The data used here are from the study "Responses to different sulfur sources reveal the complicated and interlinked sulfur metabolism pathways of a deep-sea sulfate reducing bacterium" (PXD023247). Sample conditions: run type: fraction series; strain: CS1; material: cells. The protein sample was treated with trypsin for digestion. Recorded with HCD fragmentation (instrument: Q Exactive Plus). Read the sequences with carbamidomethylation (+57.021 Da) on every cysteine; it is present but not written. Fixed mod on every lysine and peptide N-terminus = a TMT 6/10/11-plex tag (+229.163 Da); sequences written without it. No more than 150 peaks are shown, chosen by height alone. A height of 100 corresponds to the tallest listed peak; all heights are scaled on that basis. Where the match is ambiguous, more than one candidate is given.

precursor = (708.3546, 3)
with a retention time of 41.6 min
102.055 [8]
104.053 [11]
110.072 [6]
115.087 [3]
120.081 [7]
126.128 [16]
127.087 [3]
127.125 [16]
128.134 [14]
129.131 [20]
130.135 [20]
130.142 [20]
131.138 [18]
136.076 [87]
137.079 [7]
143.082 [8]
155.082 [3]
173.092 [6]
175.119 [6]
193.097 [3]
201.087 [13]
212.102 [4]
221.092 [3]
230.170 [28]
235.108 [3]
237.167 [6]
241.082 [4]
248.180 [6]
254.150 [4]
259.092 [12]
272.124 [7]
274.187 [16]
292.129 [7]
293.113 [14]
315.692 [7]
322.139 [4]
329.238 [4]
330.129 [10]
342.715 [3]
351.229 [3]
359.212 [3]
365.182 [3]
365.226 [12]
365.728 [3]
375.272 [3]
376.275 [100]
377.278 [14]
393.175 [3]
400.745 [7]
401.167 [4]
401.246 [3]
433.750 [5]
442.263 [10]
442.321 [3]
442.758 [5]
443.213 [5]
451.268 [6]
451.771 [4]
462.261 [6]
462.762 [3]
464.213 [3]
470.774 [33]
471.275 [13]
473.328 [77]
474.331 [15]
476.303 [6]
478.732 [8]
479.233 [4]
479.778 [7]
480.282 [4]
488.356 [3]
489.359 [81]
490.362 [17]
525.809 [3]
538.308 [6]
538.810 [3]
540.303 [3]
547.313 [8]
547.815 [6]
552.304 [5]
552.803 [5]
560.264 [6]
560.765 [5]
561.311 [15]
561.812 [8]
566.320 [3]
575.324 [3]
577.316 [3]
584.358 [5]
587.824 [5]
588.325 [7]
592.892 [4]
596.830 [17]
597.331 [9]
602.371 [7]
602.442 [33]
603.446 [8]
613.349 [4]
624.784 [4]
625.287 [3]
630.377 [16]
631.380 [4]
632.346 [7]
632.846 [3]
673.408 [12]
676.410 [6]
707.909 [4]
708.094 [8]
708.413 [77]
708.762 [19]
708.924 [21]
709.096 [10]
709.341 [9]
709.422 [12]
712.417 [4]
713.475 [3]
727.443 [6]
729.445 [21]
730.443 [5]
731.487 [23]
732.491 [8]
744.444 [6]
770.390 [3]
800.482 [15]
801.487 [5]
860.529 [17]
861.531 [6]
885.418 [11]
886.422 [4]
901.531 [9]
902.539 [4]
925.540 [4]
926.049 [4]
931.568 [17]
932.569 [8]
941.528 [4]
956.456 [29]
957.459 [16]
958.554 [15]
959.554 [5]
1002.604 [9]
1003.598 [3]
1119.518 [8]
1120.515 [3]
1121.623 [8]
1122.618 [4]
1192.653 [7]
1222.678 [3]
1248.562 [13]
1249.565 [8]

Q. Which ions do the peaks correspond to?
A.
m/z 102.055: E immonium
m/z 104.053: M immonium
m/z 120.081: F immonium
m/z 126.128: reporter
m/z 127.125: reporter
m/z 128.134: reporter
m/z 129.131: reporter
m/z 130.135: reporter
m/z 130.142: reporter
m/z 131.138: reporter
m/z 136.076: Y immonium
m/z 137.079: Y immonium iso1
m/z 230.170: cleaved tag
m/z 237.167: y(2)(2+)
m/z 272.124: internal AAE
m/z 376.275: y(1)
m/z 377.278: y(1) iso1
m/z 473.328: y(2)
m/z 474.331: y(2) iso1
m/z 540.303: b(2)
m/z 584.358: y(3)-H2O
m/z 602.371: y(3)
m/z 613.349: a(3)
m/z 673.408: y(4)
m/z 744.444: y(5)
m/z 770.390: b(4)
m/z 885.418: b(5)
m/z 886.422: b(5) iso1
m/z 956.456: b(6)
m/z 957.459: b(6) iso1
m/z 1119.518: b(7)
m/z 1120.515: b(7) iso1
m/z 1248.562: b(8)
m/z 1249.565: b(8) iso1

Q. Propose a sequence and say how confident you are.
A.
1) YFTEDAYEMAAEPK (high)

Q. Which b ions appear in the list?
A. b2, b4, b5, b6, b7 and b8.

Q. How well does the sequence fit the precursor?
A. Computed m/z 708.3518, giving +4.0 ppm error.

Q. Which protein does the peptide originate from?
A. Alpha/beta hydrolase (DQK91_20370, A0A6P1ZCA5), residues 271 to 284.

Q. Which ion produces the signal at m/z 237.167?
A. Peak at m/z 237.167, assigned y(2)(2+): the last 2 residues (PK), charge 2+.